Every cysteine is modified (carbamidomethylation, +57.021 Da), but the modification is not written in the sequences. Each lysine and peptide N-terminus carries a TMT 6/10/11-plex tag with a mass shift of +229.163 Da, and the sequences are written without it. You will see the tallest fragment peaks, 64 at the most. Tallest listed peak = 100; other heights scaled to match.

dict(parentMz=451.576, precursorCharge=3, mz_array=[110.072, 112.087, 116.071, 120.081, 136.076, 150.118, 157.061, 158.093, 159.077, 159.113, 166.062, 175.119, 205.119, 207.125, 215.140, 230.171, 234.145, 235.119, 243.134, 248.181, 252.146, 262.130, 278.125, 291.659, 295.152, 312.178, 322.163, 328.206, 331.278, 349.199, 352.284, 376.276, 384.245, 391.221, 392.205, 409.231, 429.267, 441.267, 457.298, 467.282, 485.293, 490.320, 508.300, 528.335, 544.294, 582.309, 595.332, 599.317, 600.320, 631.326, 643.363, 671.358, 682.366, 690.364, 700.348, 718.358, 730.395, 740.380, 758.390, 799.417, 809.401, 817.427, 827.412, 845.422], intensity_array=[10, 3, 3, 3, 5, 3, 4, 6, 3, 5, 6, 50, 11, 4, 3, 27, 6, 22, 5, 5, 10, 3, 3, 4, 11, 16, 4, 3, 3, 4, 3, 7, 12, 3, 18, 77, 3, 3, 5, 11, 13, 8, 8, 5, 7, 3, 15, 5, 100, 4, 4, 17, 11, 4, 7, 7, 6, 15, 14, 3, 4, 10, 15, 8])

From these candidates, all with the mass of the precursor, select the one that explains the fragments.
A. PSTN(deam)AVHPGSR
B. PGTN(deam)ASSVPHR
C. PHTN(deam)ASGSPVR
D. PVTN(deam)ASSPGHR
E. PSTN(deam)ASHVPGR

B fits best. In terms of matched b and y ions, the counts are 1 for A, 13 for B, 1 for C, 2 for D and 1 for E.

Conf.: secure
Explained peaks:
y1 175.119
y2 312.178
y3 409.231
y3++ 205.119
y4 508.300
y5 595.332
y6 682.366
b2 384.245
b3 485.293
b4 600.320
b5 671.358
b6 758.390
b7 845.422
y1-NH3 158.093
y2-NH3 295.152
y3-H2O 391.221
y3-NH3 392.205
b3-H2O 467.282
b4-H2O 582.309
b6-H2O 740.380
b7-H2O 827.412
a3 457.298
a5 643.363
a6 730.395
a7 817.427
int. GT 159.077
int. PH-CO 207.125
int. PH 235.119
imm(H) 110.072
imm(R-NH3) 112.087
tag ion 230.171